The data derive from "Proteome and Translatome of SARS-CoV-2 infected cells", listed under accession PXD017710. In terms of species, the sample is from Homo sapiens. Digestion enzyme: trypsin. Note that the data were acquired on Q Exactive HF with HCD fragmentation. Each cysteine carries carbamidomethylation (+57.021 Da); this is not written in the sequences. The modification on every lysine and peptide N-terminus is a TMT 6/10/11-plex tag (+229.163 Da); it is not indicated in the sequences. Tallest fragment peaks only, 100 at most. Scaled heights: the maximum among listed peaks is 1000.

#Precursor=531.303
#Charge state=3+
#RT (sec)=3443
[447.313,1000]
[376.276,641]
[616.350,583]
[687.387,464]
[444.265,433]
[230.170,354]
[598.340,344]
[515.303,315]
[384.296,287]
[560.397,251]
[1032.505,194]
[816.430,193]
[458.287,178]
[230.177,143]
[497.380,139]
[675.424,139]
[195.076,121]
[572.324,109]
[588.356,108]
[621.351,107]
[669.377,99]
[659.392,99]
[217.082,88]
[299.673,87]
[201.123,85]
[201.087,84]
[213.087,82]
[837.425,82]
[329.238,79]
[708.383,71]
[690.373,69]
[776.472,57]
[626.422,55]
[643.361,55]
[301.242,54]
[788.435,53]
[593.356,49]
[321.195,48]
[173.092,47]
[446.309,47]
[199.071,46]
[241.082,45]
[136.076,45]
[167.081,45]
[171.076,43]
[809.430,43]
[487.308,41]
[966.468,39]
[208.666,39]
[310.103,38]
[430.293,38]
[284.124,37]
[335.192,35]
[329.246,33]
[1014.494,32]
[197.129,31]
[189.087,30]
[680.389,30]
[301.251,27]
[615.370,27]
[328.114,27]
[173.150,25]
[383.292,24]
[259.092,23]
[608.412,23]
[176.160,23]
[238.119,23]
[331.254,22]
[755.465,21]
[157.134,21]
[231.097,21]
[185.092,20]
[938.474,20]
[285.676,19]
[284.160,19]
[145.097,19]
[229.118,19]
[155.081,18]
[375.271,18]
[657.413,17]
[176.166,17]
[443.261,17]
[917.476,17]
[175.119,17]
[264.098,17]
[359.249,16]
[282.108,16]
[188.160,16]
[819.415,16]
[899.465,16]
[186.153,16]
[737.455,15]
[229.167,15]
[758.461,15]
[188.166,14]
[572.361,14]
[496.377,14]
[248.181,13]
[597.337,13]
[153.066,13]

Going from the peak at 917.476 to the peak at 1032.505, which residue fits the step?
The spacing of 115.029 matches aspartate (D), whose residue mass is 115.027.

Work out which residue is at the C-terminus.
K, that is, lysine.

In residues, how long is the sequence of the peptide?
11 amino acid residues.

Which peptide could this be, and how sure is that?
VDATAETDLAK
Conf.: very strong, 99%
Other possibilities: none close

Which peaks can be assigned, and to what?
[(145.097, "AT-CO internal"), (155.081, "AT-H2O internal"), (173.092, "AT internal"), (189.087, "TD-CO internal"), (199.071, "TD-H2O internal"), (201.087, "AE internal"), (201.123, "DL-CO internal"), (213.087, "ET-H2O internal"), (217.082, "TD internal"), (229.118, "DL internal"), (230.170, "whole tag"), (231.097, "ET internal"), (301.242, "a1"), (329.238, "b1"), (359.249, "y1-NH3"), (376.276, "y1"), (444.265, "b2"), (447.313, "y2"), (487.308, "a3"), (515.303, "b3"), (560.397, "y3"), (588.356, "a4"), (598.340, "b4-H2O"), (616.350, "b4"), (657.413, "y4-H2O"), (659.392, "a5"), (669.377, "b5-H2O"), (675.424, "y4"), (687.387, "b5"), (758.461, "y5-H2O"), (776.472, "y5"), (788.435, "a6"), (816.430, "b6"), (899.465, "b7-H2O"), (917.476, "b7"), (1014.494, "b8-H2O"), (1032.505, "b8")]

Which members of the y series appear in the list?
y1, y2, y3, y4 and y5.